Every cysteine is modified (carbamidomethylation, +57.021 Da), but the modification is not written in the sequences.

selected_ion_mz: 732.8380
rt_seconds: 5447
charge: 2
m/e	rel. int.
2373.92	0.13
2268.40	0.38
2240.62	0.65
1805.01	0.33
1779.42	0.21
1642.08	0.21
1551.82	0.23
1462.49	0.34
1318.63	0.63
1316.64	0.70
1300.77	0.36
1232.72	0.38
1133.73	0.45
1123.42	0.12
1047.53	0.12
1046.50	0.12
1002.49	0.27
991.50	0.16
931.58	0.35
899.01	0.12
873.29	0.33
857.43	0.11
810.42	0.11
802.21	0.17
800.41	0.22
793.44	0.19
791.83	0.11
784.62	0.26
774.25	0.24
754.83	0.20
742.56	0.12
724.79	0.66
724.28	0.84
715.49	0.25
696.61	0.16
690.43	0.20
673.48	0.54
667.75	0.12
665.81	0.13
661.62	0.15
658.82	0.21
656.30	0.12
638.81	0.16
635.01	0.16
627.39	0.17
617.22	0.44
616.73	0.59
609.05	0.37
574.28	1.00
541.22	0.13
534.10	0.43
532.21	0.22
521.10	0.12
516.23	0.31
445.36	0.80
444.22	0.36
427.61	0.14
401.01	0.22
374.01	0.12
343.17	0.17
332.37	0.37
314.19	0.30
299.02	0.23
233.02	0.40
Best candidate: MTVSDEEVENALK [near certain]
Formula: C60H101N15O25S
Monoisotopic mass: 1463.6814 Da
Precursor mass error: -13.6 ppm
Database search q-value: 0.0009
Protein match: Trigger factor (tig, A0A975BN53)
Position in protein: 367-379
Observed mass: 1463.661 Da
Order not shown by the fragments: N10-L12
Ions assigned:
y4	445.36
y5	574.28
y6	673.48
y8	931.58
y9	1046.50
y10	1133.73
y11	1232.72
y11++	616.73
y12++	667.75
b2	233.02
b3	332.37
b5	534.10
b12	1318.63
y6-NH3	656.30
y7-H2O	784.62
b5-H2O	516.23
b7-H2O	774.25
b9-H2O	1002.49
b12-H2O	1300.77
b3-H2O or y3-NH3	314.19
parent-H2O++	724.28
parent-NH3++	724.79

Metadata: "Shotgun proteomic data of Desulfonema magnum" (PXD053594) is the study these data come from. The sample is from Desulfonema magnum str. Montpellier. The sample: material: cells; medium: 4-hydroxybenzoate; extract: whole-cell lysate, in-solution tryptic digest (shotgun). The protein sample was treated with trypsin for digestion. Analysis was carried out on Bruker Daltonics amaZon series. Low-resolution MS/MS; allow 0.5 m/z on fragment masses.